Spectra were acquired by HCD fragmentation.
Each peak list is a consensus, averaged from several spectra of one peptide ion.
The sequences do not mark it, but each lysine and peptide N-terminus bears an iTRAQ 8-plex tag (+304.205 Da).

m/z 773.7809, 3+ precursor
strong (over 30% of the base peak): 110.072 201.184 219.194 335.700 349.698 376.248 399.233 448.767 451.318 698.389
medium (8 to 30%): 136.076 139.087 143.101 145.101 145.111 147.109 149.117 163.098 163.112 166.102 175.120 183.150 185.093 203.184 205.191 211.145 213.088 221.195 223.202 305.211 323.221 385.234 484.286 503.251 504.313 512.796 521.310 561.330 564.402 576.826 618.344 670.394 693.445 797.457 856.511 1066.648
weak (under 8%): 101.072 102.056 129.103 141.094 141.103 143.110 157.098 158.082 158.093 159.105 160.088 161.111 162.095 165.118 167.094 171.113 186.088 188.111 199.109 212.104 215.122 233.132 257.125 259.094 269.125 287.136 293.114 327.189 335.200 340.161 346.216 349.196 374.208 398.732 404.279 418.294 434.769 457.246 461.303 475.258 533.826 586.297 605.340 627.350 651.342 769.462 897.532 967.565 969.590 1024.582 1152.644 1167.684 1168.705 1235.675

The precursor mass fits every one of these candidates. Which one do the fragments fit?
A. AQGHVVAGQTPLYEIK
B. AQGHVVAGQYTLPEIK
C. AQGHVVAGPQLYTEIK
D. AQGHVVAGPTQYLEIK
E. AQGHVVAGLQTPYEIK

Option A. b and y ion matches: 23 for A, 18 for B, 15 for C, 16 for D and 16 for E.

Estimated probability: 99%
Peak assignments:
101.072 → immonium Q
102.056 → immonium E
110.072 → immonium H
136.076 → immonium Y
158.093 → internal QG-CO
171.113 → internal VA
183.150 → internal PL-CO
186.088 → internal QG
199.109 → internal TP
211.145 → internal PL
257.125 → internal AGQ
269.125 → internal GQT-H2O
287.136 → internal GQT
293.114 → internal YE
305.211 → tag ion
349.698 → b_4 2+
374.208 → internal PLY
376.248 → b_1
399.233 → b_5 2+
448.767 → b_6 2+
451.318 → y_1
475.258 → internal TPLY
484.286 → b_7 2+
503.251 → internal PLYE
504.313 → b_2
512.796 → b_8 2+
533.826 → y_6 2+
561.330 → b_3
564.402 → y_2
576.826 → b_9 2+
618.344 → b_10-H2O 2+
627.350 → b_10 2+
670.394 → a_4
693.445 → y_3
698.389 → b_4
769.462 → a_5
797.457 → b_5
856.511 → y_4
967.565 → b_7
969.590 → y_5
1024.582 → b_8
1066.648 → y_6
1152.644 → b_9
1167.684 → y_7
1168.705 → y_7 isotope
1235.675 → b_10-H2O